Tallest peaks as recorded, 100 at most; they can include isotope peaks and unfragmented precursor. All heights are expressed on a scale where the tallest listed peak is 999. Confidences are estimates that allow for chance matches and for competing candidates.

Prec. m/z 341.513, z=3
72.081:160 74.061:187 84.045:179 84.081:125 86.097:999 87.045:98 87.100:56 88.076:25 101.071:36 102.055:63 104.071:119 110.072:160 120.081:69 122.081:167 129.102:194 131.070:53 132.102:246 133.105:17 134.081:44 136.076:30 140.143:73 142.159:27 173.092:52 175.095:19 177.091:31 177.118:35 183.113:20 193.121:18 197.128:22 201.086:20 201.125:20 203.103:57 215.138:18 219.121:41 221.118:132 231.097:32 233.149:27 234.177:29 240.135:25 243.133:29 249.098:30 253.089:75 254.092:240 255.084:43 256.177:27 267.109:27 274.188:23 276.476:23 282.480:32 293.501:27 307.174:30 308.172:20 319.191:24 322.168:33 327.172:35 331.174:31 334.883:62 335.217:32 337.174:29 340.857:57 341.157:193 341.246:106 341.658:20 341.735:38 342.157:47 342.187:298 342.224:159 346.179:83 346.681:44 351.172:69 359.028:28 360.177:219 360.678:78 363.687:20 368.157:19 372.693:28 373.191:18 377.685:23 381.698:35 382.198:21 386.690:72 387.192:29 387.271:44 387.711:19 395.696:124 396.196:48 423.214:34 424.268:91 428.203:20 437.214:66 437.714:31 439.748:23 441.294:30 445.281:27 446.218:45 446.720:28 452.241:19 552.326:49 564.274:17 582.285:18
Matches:
  TEHTLHATL (confident, 99%)
Formula: C44H71N13O15; Theoretical neutral mass: 1021.5193 Da; Taxon: Homo sapiens; Neutral mass: 1021.517 Da
Ion assignments: imm(L/I) = 86.097 | y1+ = 132.102 | b6++ = 360.177 | a1+ = 74.061 | imm(E-H2O) = 84.045 | imm(H) = 110.072 | b7++ = 395.696 | b6++ M+1 = 360.678 | b7-H2O++ = 386.690 | b6-H2O++ = 351.172 | b8-H2O++ = 437.214 | imm(E) = 102.055 | a2+ = 203.103 | imm(L/I) M+1 = 87.100 | int. AT = 173.092 | b7++ M+1 = 396.196 | b8++ = 446.218 | b2+ = 231.097 | b8-H2O++ M+1 = 437.714 | int. EH-H2O = 249.098 | b7-H2O++ M+1 = 387.192 | b8++ M+1 = 446.720 | int. EH = 267.109 | y2+ = 233.149 | y6-H2O++ = 319.191 | b3+ = 368.157 | y8-H2O++ = 452.241 | b5+ = 582.285 | y2-H2O+ = 215.138 | y1+ M+1 = 133.105 | b5-H2O+ = 564.274

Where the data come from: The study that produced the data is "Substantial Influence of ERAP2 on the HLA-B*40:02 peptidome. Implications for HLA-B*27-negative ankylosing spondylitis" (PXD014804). Organism: Homo sapiens. Sample conditions: strain: HMy2.C1R transfected with HLA-B*40:02; material: B lymphoblastoid cells; extract: HLA class I-bound peptides (W6/32 immunoaffinity, acid elution). The peptides were analyzed without enzymatic digestion. Fragmentation was carried out by HCD, with Q Exactive as the instrument.